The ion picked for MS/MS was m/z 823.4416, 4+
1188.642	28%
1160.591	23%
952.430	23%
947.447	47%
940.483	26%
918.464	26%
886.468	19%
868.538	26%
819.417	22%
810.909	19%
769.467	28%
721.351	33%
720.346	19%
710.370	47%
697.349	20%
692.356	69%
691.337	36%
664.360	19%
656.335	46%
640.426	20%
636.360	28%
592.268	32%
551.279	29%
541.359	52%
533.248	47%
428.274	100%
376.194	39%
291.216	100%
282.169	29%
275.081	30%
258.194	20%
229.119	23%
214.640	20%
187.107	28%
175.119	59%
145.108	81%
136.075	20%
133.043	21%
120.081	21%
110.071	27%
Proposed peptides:
1) (itraq4)-IC(cam)DFSNASK(itraq4)PQTIQESTGGIVEVLHK(itraq4)	strong, 90%
Modified residues: an iTRAQ 4-plex tag on the N-terminus, carbamidomethylation on C2, an iTRAQ 4-plex tag on K9 and an iTRAQ 4-plex tag on K26 | Elemental formula: C135[13C]9H236N37[15N]3O45S | Calculated monoisotopic mass: 3289.7342 Da | Bonds covered: 11 of 25 | Organism: Mus musculus | Measured neutral mass: 3289.737 Da | Residues whose order the peaks leave open: C2-D3, F4-A7, S8-K9, P10-T12, I13-I20
Fragment ions:
1188.642	28% ?
1160.591	23% ?
952.430	23% b7
947.447	47% ?
940.483	26% ?
918.464	26% ?
886.468	19% ?
868.538	26% y6
819.417	22% b12++
810.909	19% b12-NH3++
769.467	28% y5
721.351	33% ?
720.346	19% ?
710.370	47% ?
697.349	20% internal PQTIQE
692.356	69% ?
691.337	36% ?
664.360	19% ?
656.335	46% b9++
640.426	20% y4
636.360	28% ?
592.268	32% ?
551.279	29% ?
541.359	52% y3
533.248	47% b3
428.274	100% y2
376.194	39% ?
291.216	100% y1
282.169	29% ?
275.081	30% ?
258.194	20% b1
229.119	23% internal VE
214.640	20% y2++
187.107	28% ?
175.119	59% ?
145.108	81% intact tag
136.075	20% ?
133.043	21% immonium C(cam)
120.081	21% immonium F
110.071	27% immonium H

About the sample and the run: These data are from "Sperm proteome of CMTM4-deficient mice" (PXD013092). organism=Mus musculus. The sample: material: sperm; itraq mix: Cmtm4 knockout and wild type. Protease: trypsin. Analysis was carried out on Q Exactive.